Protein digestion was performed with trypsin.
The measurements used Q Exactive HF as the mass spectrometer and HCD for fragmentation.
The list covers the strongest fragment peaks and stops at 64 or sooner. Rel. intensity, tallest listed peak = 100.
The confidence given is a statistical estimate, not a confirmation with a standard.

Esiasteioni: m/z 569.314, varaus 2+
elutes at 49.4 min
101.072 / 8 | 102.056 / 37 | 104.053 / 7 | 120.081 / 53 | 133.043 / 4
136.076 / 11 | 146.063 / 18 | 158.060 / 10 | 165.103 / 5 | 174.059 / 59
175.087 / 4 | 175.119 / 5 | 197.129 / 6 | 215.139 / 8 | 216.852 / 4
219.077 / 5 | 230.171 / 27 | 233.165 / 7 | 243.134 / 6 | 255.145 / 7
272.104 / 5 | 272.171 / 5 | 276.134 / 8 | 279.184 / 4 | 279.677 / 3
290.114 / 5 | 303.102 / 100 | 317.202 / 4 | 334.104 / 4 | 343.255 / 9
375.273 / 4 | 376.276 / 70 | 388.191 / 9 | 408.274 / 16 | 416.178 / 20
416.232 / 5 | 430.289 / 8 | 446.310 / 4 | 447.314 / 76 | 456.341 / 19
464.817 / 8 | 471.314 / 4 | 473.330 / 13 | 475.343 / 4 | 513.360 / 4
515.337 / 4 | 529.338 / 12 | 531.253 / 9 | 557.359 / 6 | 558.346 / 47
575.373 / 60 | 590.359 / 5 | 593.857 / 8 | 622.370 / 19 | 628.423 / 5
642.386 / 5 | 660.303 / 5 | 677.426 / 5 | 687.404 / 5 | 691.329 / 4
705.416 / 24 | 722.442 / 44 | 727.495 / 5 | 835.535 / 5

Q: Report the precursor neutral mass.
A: M = (m/z − 1.00728) × 2 = 1136.613 Da.

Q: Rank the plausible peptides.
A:
1. (ac)-MELFQAK(tmt)	0.99

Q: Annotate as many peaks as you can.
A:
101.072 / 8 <imm(Q)> | 102.056 / 37 <imm(E)> | 104.053 / 7 <imm(M)> | 120.081 / 53 <imm(F)> | 133.043 / 4 <?>
136.076 / 11 <?> | 146.063 / 18 <a1> | 158.060 / 10 <?> | 165.103 / 5 <?> | 174.059 / 59 <b1>
175.087 / 4 <?> | 175.119 / 5 <?> | 197.129 / 6 <?> | 215.139 / 8 <internal EL-CO> | 216.852 / 4 <?>
219.077 / 5 <?> | 230.171 / 27 <whole tag> | 233.165 / 7 <?> | 243.134 / 6 <internal EL> | 255.145 / 7 <?>
272.104 / 5 <?> | 272.171 / 5 <?> | 276.134 / 8 <internal FQ> | 279.184 / 4 <?> | 279.677 / 3 <?>
290.114 / 5 <?> | 303.102 / 100 <b2> | 317.202 / 4 <?> | 334.104 / 4 <?> | 343.255 / 9 <?>
375.273 / 4 <?> | 376.276 / 70 <y1> | 388.191 / 9 <a3> | 408.274 / 16 <?> | 416.178 / 20 <?>
416.232 / 5 <?> | 430.289 / 8 <y2-NH3> | 446.310 / 4 <?> | 447.314 / 76 <y2> | 456.341 / 19 <?>
464.817 / 8 <?> | 471.314 / 4 <?> | 473.330 / 13 <?> | 475.343 / 4 <?> | 513.360 / 4 <?>
515.337 / 4 <?> | 529.338 / 12 <?> | 531.253 / 9 <?> | 557.359 / 6 <y3-H2O> | 558.346 / 47 <y3-NH3>
575.373 / 60 <y3> | 590.359 / 5 <?> | 593.857 / 8 <?> | 622.370 / 19 <?> | 628.423 / 5 <?>
642.386 / 5 <?> | 660.303 / 5 <?> | 677.426 / 5 <?> | 687.404 / 5 <?> | 691.329 / 4 <?>
705.416 / 24 <y4-NH3> | 722.442 / 44 <y4> | 727.495 / 5 <?> | 835.535 / 5 <?>

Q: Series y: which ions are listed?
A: y1, y2, y3 and y4.

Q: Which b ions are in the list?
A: b1 and b2.